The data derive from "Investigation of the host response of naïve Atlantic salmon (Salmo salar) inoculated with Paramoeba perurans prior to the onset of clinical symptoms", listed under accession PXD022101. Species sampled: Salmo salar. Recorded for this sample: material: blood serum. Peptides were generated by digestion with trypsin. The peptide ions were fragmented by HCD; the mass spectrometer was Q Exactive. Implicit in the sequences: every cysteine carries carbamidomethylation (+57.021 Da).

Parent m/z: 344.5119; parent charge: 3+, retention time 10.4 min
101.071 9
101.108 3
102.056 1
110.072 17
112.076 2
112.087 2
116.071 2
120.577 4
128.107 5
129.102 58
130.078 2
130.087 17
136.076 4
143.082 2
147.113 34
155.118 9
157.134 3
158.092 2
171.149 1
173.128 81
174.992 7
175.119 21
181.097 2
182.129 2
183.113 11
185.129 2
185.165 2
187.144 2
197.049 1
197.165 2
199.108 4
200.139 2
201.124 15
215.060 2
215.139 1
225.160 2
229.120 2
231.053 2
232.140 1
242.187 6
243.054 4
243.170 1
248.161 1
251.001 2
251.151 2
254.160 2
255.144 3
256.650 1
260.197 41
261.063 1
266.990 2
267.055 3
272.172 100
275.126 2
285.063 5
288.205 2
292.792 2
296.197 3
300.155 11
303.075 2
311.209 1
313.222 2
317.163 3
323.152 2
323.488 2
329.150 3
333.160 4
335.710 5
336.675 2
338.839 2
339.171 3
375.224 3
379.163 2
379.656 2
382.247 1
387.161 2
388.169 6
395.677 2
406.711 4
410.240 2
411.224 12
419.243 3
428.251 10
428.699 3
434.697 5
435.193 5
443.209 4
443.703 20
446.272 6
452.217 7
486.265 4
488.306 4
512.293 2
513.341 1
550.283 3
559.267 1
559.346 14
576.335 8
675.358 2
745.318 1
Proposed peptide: no reliable match